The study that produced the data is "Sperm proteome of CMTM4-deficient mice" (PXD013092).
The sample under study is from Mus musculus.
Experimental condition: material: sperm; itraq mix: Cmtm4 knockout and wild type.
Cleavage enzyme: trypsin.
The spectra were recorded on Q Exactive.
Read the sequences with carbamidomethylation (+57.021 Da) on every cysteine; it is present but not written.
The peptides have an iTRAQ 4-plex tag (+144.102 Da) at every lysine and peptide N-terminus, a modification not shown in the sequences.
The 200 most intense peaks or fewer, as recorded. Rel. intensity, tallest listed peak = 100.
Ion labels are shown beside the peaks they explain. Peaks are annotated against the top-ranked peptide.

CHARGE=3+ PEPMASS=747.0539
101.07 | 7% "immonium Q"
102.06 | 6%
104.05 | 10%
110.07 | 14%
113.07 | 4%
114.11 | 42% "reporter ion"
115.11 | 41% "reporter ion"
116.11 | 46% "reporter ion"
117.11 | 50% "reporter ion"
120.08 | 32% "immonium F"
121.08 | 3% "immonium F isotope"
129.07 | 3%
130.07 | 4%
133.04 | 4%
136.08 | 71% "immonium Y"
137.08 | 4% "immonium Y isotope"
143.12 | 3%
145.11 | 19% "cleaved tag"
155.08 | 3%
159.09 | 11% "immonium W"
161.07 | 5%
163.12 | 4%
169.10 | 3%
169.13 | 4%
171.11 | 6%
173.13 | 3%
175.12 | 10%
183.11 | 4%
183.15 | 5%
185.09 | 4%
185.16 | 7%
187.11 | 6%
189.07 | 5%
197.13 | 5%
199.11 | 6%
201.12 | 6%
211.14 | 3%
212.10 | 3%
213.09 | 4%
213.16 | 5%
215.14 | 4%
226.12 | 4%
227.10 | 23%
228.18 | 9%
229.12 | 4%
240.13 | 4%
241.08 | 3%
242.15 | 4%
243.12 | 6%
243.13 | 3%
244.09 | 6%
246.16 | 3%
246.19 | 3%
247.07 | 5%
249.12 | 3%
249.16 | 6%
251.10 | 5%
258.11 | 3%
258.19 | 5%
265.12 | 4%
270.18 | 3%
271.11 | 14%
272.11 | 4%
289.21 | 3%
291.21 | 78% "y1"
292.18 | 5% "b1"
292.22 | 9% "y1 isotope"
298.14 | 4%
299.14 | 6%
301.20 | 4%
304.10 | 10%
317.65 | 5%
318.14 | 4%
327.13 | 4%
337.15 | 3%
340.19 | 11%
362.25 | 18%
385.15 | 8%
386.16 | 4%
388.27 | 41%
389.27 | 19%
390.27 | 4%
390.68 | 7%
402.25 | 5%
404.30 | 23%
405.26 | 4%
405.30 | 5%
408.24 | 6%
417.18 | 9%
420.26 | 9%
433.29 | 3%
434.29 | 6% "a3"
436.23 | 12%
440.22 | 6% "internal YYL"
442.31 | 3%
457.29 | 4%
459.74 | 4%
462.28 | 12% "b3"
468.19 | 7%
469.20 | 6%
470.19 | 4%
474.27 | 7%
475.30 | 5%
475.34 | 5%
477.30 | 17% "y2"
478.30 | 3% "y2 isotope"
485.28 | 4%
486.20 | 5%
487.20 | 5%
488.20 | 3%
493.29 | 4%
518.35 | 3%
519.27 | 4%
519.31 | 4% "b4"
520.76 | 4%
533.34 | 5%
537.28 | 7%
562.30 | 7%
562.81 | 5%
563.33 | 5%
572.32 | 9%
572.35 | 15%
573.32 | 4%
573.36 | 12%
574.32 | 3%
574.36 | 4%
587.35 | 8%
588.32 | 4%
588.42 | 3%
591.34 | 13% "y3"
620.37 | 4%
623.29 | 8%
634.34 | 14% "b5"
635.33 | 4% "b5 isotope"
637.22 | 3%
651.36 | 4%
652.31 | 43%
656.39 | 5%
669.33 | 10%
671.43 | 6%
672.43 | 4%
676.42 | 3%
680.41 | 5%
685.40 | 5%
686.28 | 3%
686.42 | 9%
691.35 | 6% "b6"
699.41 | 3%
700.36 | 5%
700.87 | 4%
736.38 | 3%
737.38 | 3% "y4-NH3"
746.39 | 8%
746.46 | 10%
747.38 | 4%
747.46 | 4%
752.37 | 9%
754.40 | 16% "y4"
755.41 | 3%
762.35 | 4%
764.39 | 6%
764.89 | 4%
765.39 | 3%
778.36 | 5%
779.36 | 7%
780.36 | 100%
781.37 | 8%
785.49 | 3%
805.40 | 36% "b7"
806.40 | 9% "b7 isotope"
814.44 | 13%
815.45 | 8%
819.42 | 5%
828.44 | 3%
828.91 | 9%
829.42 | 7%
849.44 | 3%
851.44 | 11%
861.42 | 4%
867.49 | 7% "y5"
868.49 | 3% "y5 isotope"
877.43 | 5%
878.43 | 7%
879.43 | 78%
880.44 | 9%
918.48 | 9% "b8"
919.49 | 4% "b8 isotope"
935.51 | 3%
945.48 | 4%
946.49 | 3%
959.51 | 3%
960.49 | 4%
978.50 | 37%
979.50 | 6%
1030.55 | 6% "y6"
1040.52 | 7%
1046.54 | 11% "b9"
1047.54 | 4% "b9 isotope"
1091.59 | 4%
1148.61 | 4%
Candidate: FGIGDGNLQYYLYNWK, very strong
Modifications: only the fixed ones | Molecular formula: C102[13C]6H151N23[15N]2O27 | Theoretical neutral mass: 2238.1353 Da | Mass error: +2.0 ppm | Share of listed intensity explained: 33% | Bond coverage: 14 of 15 | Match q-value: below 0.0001 | Protein's organism: Mus musculus | Order not shown by the fragments: G2-I3